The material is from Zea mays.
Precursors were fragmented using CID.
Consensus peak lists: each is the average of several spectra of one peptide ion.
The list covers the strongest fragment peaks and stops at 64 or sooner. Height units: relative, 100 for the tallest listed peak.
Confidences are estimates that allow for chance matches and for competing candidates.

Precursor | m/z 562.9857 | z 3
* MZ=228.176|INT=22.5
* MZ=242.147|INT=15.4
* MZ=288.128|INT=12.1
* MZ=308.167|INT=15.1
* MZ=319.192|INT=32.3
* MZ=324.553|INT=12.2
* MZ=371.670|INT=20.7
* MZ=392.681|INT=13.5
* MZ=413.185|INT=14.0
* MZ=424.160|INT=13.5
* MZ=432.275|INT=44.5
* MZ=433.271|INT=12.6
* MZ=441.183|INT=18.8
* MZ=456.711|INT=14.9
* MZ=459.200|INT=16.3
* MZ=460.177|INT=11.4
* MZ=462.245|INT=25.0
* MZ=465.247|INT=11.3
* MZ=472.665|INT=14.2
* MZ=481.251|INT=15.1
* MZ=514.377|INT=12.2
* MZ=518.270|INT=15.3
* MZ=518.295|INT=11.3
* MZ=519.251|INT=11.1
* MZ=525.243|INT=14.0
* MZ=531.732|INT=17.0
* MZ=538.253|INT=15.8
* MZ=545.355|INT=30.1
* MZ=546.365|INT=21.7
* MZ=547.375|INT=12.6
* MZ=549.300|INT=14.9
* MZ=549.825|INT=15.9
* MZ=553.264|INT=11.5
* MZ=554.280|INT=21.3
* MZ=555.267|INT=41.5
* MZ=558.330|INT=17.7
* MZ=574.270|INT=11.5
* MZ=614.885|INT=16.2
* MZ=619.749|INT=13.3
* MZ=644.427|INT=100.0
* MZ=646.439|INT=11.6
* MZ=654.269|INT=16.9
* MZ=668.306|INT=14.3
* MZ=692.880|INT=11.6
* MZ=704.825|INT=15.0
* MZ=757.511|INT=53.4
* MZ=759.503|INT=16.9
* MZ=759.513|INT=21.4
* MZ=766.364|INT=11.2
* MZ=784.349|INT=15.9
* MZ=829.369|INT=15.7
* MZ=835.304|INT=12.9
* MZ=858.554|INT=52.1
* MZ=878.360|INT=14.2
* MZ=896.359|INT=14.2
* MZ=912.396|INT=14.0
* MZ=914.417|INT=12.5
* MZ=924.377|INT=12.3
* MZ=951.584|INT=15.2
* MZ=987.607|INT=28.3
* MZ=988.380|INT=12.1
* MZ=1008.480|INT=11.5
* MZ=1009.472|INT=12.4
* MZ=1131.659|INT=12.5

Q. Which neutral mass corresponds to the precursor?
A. The value is 1685.935 Da, the product of (m/z − 1.00728) and 3.

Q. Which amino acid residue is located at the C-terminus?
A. Residue: lysine (K).

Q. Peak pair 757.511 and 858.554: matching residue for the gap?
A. The observed gap, 101.043, agrees with the residue mass of threonine (T), 101.048.

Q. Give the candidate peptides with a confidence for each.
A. GNWTLQETLVLITAK (prob. 99%)

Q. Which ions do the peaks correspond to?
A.
y6	644.427
y7	757.511
y8	858.554
y4	432.275
y3	319.192
y5	545.355
y9	987.607
y5 isotope	546.365
b5-H2O	554.280
b4-H2O	441.183
y10^2	558.330
b4	459.200
y11^2	614.885
y10-NH3^2	549.825
b7	829.369
internal-LQ	242.147
b8-H2O	912.396
y4 isotope	433.271
y5 2nd isotope	547.375
internal-WT	288.128